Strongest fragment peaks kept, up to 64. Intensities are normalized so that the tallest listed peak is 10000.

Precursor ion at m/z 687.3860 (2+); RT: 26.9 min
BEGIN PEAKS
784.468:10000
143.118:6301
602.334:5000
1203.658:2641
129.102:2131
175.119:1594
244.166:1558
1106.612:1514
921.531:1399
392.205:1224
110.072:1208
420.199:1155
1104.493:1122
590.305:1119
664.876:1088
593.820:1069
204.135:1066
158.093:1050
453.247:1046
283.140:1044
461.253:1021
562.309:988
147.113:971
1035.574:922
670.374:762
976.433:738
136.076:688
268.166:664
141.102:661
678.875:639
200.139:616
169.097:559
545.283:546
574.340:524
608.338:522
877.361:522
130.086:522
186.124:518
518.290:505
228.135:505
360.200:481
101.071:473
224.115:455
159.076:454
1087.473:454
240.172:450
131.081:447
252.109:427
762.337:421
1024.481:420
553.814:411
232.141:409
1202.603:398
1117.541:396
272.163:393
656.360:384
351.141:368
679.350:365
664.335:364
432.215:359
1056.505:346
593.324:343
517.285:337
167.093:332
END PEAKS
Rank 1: (cam)-LPANHPLLTGQR 85%; alternatively another sequence or form 15%
Modifications: carbamidomethylation on the N-terminus; Chemical formula: C60H100N20O17; Calculated monoisotopic mass: 1372.7575 Da; Precursor mass error: -0.1 ppm; Bond coverage: 9 of 11; Organism: Equus caballus
Fragment assignments: 175.12 is y1, 360.20 is y3, 461.25 is y4, 574.34 is y5, 784.47 is y7, 921.53 is y8, 1035.57 is y9, 518.29 is y9^2+, 1106.61 is y10, 553.81 is y10^2+, 1203.66 is y11, 602.33 is y11^2+, 268.17 is b2, 453.25 is b4, 590.31 is b5, 158.09 is y1-NH3, 593.32 is y11-H2O^2+, 593.82 is y11-NH3^2+, 143.12 is a1, 240.17 is a2, 562.31 is a5, 678.88 is precursor-NH3^2+, 131.08 is int TG-CO, 141.10 is int PA-CO, 159.08 is int TG, 169.10 is int PA, 224.12 is int NH-CO, 252.11 is int NH, 272.16 is int LTG, 283.14 is int PAN, 420.20 is int PANH, 101.07 is immonium Q, 110.07 is immonium H

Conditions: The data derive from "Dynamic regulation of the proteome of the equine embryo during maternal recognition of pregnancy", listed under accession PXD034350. The sample under study is from Equus caballus. The study examines how the proteome and transcriptome of the equine embryo change during maternal recognition of pregnancy. Embryos were collected by uterine flushing from mares on days 10 to 13 after ovulation, and proteins were compared mainly between small (≤5 mm) and large (≥7 mm) embryos. Proteins were cut into peptides with trypsin. Mass spectrometer Q Exactive HF, fragmentation HCD.